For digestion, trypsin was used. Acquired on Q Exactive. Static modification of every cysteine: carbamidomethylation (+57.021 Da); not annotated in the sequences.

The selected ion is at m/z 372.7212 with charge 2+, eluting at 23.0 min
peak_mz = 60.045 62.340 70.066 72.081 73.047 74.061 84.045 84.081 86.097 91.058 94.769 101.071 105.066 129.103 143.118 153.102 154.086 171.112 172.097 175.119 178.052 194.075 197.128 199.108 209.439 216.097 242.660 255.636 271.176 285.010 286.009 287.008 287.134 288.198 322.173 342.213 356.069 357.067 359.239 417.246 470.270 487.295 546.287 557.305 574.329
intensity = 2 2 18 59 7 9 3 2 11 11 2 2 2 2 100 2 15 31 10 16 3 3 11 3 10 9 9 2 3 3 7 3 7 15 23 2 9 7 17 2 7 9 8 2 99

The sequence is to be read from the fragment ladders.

The neutral mass of the precursor (m/z 372.7212, 2+) is 743.428 Da.

With water plus a proton (19.018) as the starting point, the y ladder from the C-terminus reads:
y1 175.119: +156.101 = R
y2 288.198: +113.079 = L/I
y3 359.239: +71.041 = A
y4 487.295: +128.056 = Q
y5 574.329: +87.034 = S
Mass difference, last y ion to MH+: 170.11 = a gap, perhaps A + V, or G + L/I

Together the steps give (170.11 Da)SQALR, with each open stretch written as its mass. Any L could be I.

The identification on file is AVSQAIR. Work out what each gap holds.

- AV: calculated 170.106, observed 170.11
Total: 743.429 Da calculated, 743.428 Da from the precursor.

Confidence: 0.98
Annotation:
| m/z | ion |
|---|---|
| 143.118 | a2 |
| 574.329 | y5 |
| 72.081 | immonium V |
| 171.112 | b2 |
| 359.239 | y3 |
| 175.119 | y1 |
| 288.198 | y2 |
| 86.097 | immonium L/I |
| 216.097 | internal SQ |
| 487.295 | y4 |
| 470.270 | y4-NH3 |
| 287.134 | internal SQA |
| 84.045 | immonium Q-NH3 |
| 271.176 | y2-NH3 |
| 342.213 | y3-NH3 |
| 557.305 | y5-NH3 |
| 60.045 | immonium S |
| 153.102 | b2-H2O |
| 101.071 | immonium Q |